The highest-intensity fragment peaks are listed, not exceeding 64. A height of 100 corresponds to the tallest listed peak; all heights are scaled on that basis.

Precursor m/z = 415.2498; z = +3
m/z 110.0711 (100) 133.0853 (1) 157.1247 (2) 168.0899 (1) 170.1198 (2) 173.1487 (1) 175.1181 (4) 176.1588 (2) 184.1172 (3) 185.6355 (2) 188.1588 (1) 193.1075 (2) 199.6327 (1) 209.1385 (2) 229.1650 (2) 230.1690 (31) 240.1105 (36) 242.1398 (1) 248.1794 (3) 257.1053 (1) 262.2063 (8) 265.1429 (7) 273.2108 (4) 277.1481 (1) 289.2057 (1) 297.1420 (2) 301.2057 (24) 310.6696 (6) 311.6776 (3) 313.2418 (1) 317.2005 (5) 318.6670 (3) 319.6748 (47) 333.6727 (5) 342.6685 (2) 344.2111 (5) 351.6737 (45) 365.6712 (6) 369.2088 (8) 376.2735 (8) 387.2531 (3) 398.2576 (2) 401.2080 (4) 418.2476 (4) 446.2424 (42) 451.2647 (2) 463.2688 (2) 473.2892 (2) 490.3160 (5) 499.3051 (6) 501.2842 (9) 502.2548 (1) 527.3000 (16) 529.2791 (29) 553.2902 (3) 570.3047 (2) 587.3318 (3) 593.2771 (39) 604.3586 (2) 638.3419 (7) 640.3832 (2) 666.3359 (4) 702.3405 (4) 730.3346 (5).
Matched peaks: 376.2735 (y1+) | 490.3160 (y2+) | 604.3586 (y3+) | 301.2057 (b1+) | 398.2576 (b2+) | 527.3000 (b3+) | 640.3832 (b4+) | 473.2892 (y2-NH3+) | 587.3318 (y3-NH3+) | 463.2688 (y6-H2O++) | 273.2108 (a1+) | 499.3051 (a3+) | 230.1690 (whole tag)
Best match: (+229.16)-APELNNK(+229.16) (0.90)
Molecular formula: C49[13C]8H96N12[15N]2O16
Theoretical neutral mass: 1242.7338 Da
Error: -5.0 ppm
Explained intensity: 18%
Bonds covered: 6 of 6
Species: Mus musculus
Order taken from the database: none

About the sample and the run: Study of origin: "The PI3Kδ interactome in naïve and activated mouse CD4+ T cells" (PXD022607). Sample source (organism): Mus musculus. Experimental condition: material: CD4+ T cell blasts; extract: streptavidin affinity purification; mixed: p110δ-AviTag vs control pull-down, unstimulated vs TCR-stimulated. Proteolysis: trypsin. Measured on Q Exactive Plus (HCD).